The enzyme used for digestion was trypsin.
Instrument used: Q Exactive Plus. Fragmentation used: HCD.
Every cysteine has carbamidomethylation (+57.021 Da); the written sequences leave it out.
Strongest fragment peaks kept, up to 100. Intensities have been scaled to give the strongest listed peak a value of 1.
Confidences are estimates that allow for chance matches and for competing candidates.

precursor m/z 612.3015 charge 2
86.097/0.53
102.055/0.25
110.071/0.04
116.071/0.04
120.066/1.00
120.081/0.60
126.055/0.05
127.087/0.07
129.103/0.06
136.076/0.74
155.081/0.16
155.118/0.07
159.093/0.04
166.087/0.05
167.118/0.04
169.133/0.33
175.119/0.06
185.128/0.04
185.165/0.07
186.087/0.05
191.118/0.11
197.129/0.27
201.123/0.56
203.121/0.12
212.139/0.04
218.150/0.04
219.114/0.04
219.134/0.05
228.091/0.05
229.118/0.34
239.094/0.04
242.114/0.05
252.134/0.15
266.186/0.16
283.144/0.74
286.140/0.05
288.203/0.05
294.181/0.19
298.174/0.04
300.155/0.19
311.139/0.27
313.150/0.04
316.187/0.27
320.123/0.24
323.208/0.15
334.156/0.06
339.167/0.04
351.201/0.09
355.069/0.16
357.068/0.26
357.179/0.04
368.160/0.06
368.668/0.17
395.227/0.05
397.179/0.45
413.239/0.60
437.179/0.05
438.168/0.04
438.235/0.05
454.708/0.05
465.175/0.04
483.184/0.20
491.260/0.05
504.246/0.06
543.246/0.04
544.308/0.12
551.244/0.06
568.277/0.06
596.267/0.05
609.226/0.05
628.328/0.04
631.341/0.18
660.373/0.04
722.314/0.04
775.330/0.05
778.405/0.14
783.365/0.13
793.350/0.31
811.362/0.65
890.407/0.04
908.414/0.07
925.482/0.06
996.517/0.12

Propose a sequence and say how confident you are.
1) YFGDIASGPPVT [0.99]

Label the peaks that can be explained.
  120.066 y1
  219.134 y2
  316.187 y3
  413.239 y4
  628.328 y7
  311.139 b2
  368.160 b3
  483.184 b4
  596.267 b5
  811.362 b8
  908.414 b9
  102.055 y1-H2O
  201.123 y2-H2O
  298.174 y3-H2O
  395.227 y4-H2O
  465.175 b4-H2O
  793.350 b8-H2O
  890.407 b9-H2O
  283.144 a2
  568.277 a5
  783.365 a8
  127.087 int. GP-CO
  155.081 int. GP
  169.133 int. PV-CO
  185.128 int. IA
  197.129 int. PV
  229.118 int. DI
  242.114 int. SGP
  252.134 int. GPP
  286.140 int. GDI
  294.181 int. PPV
  300.155 int. DIA
  313.150 int. ASGP
  320.123 int. FGD
  339.167 int. SGPP
  351.201 int. GPPV
  357.179 int. GDIA
  86.097 imm. L/I
  120.081 imm. F
  136.076 imm. Y

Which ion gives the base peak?
The annotation at m/z 120.066 is y1, which stands for the last residue (T), charge 1+.

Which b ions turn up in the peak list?
b2, b3, b4, b5, b8 and b9.